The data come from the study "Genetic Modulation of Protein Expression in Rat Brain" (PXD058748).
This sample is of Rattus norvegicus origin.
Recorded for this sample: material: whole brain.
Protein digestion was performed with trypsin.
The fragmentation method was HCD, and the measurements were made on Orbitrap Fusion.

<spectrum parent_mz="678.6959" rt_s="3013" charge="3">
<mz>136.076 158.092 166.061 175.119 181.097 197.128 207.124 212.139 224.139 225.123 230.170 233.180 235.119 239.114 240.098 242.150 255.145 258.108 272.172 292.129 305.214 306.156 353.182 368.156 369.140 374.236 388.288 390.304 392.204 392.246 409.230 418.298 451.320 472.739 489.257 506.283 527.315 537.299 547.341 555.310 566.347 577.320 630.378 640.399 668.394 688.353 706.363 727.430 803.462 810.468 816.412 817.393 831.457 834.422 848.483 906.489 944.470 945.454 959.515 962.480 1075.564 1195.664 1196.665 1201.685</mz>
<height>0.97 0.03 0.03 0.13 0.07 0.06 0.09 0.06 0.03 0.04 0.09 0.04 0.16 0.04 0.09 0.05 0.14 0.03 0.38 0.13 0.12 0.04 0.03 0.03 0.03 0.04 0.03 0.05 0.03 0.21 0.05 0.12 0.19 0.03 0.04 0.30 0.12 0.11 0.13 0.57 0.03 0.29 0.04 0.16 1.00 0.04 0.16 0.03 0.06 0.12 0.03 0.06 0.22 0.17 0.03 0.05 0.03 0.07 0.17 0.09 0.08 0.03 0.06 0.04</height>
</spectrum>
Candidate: [TMTpro]-SYLYQLQQEAPHPR, probability 0.99
Modified residues: a TMTpro tag on the N-terminus; Chemical formula: C86[13C]7H141N23[15N]2O26; Calculated monoisotopic mass: 2033.0655 Da; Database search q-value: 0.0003; Observed mass: 2033.066 Da; Order not fixed by the main ion series: none
Annotation: 136.076 [immonium Y]; 158.092 [y1-NH3]; 175.119 [y1]; 207.124 [internal-PH-CO]; 235.119 [internal-PH]; 240.098 [internal-QE-H2O]; 242.150 [internal-QL]; 255.145 [y2-NH3]; 258.108 [internal-QE]; 272.172 [y2]; 292.129 [internal-YQ]; 305.214 [cleaved tag]; 306.156 [internal-APH]; 392.204 [y3-NH3]; 392.246 [b1]; 409.230 [y3]; 472.739 [y8-H2O++]; 489.257 [y4-NH3]; 506.283 [y4]; 527.315 [a2]; 537.299 [b2-H2O]; 555.310 [b2]; 577.320 [y5]; 640.399 [a3]; 668.394 [b3]; 688.353 [y6-H2O]; 706.363 [y6]; 803.462 [a4]; 816.412 [y7-H2O]; 817.393 [y7-NH3]; 831.457 [b4]; 834.422 [y7]; 944.470 [y8-H2O]; 945.454 [y8-NH3]; 959.515 [b5]; 962.480 [y8]; 1075.564 [y9]